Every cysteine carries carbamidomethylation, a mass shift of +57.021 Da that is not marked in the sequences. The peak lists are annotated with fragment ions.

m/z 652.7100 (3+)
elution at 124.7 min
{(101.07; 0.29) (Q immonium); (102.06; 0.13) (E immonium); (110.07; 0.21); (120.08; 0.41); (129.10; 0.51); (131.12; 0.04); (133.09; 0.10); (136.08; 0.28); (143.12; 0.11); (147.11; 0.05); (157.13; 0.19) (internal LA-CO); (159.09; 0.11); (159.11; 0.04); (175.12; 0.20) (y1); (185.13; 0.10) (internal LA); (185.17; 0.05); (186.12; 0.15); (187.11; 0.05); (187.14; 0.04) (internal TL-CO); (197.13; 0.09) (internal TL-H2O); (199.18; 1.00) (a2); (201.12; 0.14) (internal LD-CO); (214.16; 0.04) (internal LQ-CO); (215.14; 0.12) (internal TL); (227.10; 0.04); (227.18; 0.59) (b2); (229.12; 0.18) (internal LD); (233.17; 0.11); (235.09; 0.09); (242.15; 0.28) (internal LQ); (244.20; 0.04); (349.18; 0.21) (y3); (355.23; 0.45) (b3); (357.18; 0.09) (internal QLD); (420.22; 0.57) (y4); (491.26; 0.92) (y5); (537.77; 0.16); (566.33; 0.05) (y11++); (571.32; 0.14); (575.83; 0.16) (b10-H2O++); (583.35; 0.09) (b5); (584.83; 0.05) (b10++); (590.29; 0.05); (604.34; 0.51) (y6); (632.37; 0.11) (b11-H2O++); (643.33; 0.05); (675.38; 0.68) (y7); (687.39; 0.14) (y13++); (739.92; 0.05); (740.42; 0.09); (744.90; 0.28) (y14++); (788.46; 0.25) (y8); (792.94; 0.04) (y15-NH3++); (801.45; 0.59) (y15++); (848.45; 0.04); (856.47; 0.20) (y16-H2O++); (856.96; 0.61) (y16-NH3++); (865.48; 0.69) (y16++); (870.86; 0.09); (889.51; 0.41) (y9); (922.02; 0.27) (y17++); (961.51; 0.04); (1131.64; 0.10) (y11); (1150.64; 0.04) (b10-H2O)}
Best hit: ILQLDLENKTLALAASSR
Match probability: 99%
Modifications: none
Molecular formula: C85H150N24O28
Theoretical neutral mass: 1955.1051 Da
Precursor mass error: +1.5 ppm
Share of listed intensity explained: 78%
Bond coverage: 14 of 17
Organism: Homo sapiens
Precursor neutral mass: 1955.108 Da
Order taken from the database: L6-E7, N8-K9

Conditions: The sample originates from Homo sapiens. Sample details: strain: K562; material: cytoplasmic fraction; extract: total protein; method: nanoLC-MS/MS Q Exactive Plus, data-dependent. Peptides were generated by digestion with trypsin. Fragment ions were generated by HCD.